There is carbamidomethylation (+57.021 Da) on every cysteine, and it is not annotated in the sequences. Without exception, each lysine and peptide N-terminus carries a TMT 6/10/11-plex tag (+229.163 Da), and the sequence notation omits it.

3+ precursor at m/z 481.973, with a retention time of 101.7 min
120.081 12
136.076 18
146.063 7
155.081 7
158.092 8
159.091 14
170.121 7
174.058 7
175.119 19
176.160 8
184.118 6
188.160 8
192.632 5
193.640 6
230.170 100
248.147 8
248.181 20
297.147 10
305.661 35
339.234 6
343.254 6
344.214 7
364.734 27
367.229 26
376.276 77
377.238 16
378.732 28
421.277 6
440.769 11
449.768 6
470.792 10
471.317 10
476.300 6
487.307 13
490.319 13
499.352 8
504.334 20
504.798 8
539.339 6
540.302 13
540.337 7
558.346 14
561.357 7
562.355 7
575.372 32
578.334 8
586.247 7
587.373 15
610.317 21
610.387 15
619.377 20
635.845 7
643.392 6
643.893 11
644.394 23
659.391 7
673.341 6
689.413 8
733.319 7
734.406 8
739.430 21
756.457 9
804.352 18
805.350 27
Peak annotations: 376.276 y1, 504.334 y2, 575.372 y3, 193.640 b1++, 499.352 b2, 756.457 b4, 378.732 b4++, 470.792 b6++, 487.307 y2-NH3, 558.346 y3-NH3, 610.387 b3-NH3, 739.430 b4-NH3, 476.300 precursor-NH3+++, 230.170 whole tag
Call: RLQEIAQK
Assignment confidence: 0.99
Formula: C58[13C]8H116N16[15N]2O17; Matched intensity: 38%; Bond coverage: 6 of 7; Source protein: Ribonucleases P/MRP protein subunit POP1 (POP1, Q99575)

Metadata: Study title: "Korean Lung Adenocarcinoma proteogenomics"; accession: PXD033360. The sample was sourced from Homo sapiens. Recorded for this sample: material: lung tissue; clinical group: never-smoker lung adenocarcinoma without EGFR or ALK alteration; extract: tryptic peptides, high-pH reversed-phase fraction, global proteome; fraction: 8. The proteins had been digested by trypsin. Acquisition details: instrument Q Exactive, fragmentation HCD.